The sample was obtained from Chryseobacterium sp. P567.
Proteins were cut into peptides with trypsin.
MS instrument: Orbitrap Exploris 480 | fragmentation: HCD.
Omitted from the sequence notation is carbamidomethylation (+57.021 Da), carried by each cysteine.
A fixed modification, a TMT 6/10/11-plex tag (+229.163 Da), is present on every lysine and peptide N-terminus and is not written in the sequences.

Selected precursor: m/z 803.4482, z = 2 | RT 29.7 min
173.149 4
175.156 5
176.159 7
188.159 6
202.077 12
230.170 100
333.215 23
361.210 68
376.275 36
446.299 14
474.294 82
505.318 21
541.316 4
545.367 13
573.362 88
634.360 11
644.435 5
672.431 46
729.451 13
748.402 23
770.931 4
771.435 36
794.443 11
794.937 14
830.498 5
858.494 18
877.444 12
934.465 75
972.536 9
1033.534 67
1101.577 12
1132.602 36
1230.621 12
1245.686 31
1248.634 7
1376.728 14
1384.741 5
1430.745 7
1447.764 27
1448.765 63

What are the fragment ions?
376.275: y1 | 505.318: y2 | 634.360: y3 | 748.402: y4 | 877.444: y5 | 934.465: y6 | 1033.534: y7 | 1132.602: y8 | 1245.686: y9 | 361.210: b1 | 474.294: b2 | 573.362: b3 | 672.431: b4 | 729.451: b5 | 858.494: b6 | 972.536: b7 | 1101.577: b8 | 1230.621: b9 | 333.215: a1 | 446.299: a2 | 545.367: a3 | 644.435: a4 | 830.498: a6 | 794.443: precursor-H2O^2 | 794.937: precursor-NH3^2 | 230.170: whole tag

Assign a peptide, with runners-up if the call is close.
MLVVGENEEK (prob. 90%); alternatively MIVVGENEEK (prob. 10%)
Leucine and isoleucine cannot be told apart here.

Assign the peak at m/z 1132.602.
That peak, m/z 1132.602, is y8: the last 8 residues (VVGENEEK), charge 1+.

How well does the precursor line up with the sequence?
Referenced to the computed m/z of 803.4497, the error is -1.9 ppm.